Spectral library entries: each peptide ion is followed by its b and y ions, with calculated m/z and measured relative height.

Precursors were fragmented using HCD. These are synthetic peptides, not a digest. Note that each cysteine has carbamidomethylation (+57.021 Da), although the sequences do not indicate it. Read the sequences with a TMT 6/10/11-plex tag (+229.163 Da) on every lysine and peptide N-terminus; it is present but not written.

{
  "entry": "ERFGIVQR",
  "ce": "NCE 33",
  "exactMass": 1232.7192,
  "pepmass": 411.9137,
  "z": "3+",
  "mz": [175.119, 201.627, 258.161, 303.178, 359.213, 360.206, 402.246, 416.748, 438.264, 466.282, 515.330, 530.311, 572.352, 719.420, 832.488, 931.556],
  "ab": [569, 50, 390, 290, 150, 150, 999, 430, 240, 500, 200, 430, 470, 210, 60, 40],
  "label": ["y1", "y3^2", "b2^2", "y2", "b1", "b4^2", "y3", "b5^2", "y7^2", "b6^2", "y4", "b7^2", "y5", "y6", "b5", "b6"]
}

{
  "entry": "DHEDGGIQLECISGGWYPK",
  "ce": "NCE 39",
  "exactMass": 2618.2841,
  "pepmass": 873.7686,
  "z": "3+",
  "mz": [237.168, 306.153, 345.197, 363.666, 376.276, 392.177, 420.688, 473.328, 477.230, 482.256, 541.259, 597.801, 611.299, 636.392, 662.323, 726.326, 742.338, 783.347, 840.369, 879.493, 936.514, 953.453, 1023.546, 1081.511, 1194.595, 1323.638],
  "ab": [20, 10, 70, 30, 230, 50, 390, 999, 160, 50, 480, 90, 40, 160, 70, 120, 20, 30, 160, 30, 50, 170, 90, 90, 20, 20],
  "label": ["y2^2", "b3^2", "b1", "b4^2", "y1", "b5^2", "b6^2", "y2", "b7^2", "b2", "b8^2", "b9^2", "b3", "y3", "b10^2", "b4", "b11^2", "b5", "b6", "y5", "y6", "b7", "y7", "b8", "b9", "b10"]
}

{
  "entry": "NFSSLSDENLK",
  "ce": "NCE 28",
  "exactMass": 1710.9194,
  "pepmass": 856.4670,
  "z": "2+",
  "mz": [344.213, 376.276, 489.360, 491.282, 578.314, 603.403, 665.346, 732.445, 778.430, 865.462, 934.504, 980.489, 1047.588, 1109.531, 1134.620, 1221.652, 1223.574, 1336.658, 1368.721],
  "ab": [547, 988, 337, 379, 337, 263, 442, 999, 442, 179, 473, 936, 221, 189, 200, 273, 210, 137, 168],
  "label": ["b1", "y1", "y2", "b2", "b3", "y3", "b4", "y4", "b5", "b6", "y6", "b7", "y7", "b8", "y8", "y9", "b9", "b10", "y10"]
}

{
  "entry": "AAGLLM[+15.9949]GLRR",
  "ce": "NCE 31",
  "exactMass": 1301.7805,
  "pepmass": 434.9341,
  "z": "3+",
  "mz": [166.114, 175.119, 222.656, 251.166, 301.207, 324.684, 331.220, 372.244, 381.226, 429.266, 466.279, 501.326, 501.797, 542.350, 564.842, 648.361, 655.434],
  "ab": [10, 380, 20, 130, 40, 30, 20, 40, 30, 480, 10, 90, 20, 999, 80, 20, 220],
  "label": ["y2^2", "y1", "y3^2", "y4^2", "b1", "y5^2", "y2", "b2", "y6^2", "b3", "y8^2", "y4", "y9^2", "b4", "b9^2", "y5", "b5"]
}

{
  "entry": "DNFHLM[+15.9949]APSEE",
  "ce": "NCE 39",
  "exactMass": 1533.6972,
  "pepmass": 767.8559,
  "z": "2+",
  "mz": [148.060, 277.103, 345.197, 364.135, 428.729, 459.240, 461.188, 502.247, 532.225, 537.766, 606.308, 743.367, 856.451, 1003.487],
  "ab": [70, 40, 220, 70, 350, 370, 240, 280, 40, 30, 999, 470, 130, 30],
  "label": ["y1", "y2", "b1", "y3", "b5^2", "b2", "y4", "b6^2", "y5", "b7^2", "b3", "b4", "b5", "b6"]
}

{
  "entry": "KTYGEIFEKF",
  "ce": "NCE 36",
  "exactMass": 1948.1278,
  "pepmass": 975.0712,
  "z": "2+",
  "mz": [519.305, 523.344, 575.847, 587.428, 652.387, 688.476, 713.903, 799.455, 851.539, 892.532, 908.561, 912.539, 1037.603, 1041.582, 1098.603, 1150.687, 1261.667, 1297.756, 1362.714, 1426.798],
  "ab": [166, 999, 83, 999, 500, 333, 83, 500, 250, 749, 166, 416, 749, 83, 333, 416, 166, 250, 416, 416],
  "label": ["b5^2", "y2", "b6^2", "b1", "y3", "b2", "b8^2", "y4", "b3", "b9^2", "b4", "y5", "b5", "y6", "y7", "b6", "y8", "b7", "y9", "b8"]
}

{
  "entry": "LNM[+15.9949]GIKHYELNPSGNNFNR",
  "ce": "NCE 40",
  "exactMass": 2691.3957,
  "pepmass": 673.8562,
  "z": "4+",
  "mz": [175.119, 289.162, 343.254, 423.590, 436.230, 457.297, 477.944, 520.958, 550.273, 558.653, 566.352, 596.667, 604.333, 634.881, 661.354, 664.316, 716.413, 721.338, 780.934, 808.370, 837.476, 894.498, 905.422, 1019.465, 1132.549, 1261.592, 1424.655],
  "ab": [230, 60, 120, 340, 80, 200, 120, 340, 90, 40, 539, 60, 40, 210, 180, 110, 40, 549, 90, 589, 30, 40, 999, 180, 100, 50, 20],
  "label": ["y1", "y2", "b1", "b7^3", "y3", "b2", "b8^3", "b9^3", "y4", "b10^3", "b6^2", "b11^3", "b3", "b7^2", "b4", "y5", "b8^2", "y6", "b9^2", "y7", "b10^2", "b11^2", "y8", "y9", "y10", "y11", "y12"]
}